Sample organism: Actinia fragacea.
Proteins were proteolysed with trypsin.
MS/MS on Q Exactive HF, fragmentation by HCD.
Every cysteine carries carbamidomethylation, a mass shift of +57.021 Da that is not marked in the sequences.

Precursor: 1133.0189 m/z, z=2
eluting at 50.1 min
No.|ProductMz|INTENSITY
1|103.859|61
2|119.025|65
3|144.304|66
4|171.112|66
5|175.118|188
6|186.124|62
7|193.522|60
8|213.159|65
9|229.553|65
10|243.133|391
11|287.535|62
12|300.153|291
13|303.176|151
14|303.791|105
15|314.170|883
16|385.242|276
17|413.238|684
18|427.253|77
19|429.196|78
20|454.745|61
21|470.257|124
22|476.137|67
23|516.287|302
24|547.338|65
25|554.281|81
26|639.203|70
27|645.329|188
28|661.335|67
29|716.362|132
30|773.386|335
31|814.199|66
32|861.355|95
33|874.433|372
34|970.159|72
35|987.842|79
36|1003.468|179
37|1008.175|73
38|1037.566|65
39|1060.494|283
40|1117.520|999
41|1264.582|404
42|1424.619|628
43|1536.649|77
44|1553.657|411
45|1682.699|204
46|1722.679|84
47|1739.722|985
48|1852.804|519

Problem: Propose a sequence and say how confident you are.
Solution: IEAVLGEECFGGETGAENVQR (confidence 0.99)

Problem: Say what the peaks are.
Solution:
175.118 y(1)
303.176 y(2)
516.287 y(4)
645.329 y(5)
716.362 y(6)
773.386 y(7)
874.433 y(8)
1003.468 y(9)
1060.494 y(10)
1117.520 y(11)
1264.582 y(12)
1424.619 y(13)
1553.657 y(14)
1682.699 y(15)
1739.722 y(16)
1852.804 y(17)
243.133 b(2)
314.170 b(3)
413.238 b(4)
1722.679 y(16)-NH3
861.355 y(16)-H2O(2+)
385.242 a(4)
171.112 internal AV
213.159 internal VL
300.153 internal EAV
429.196 internal LGEE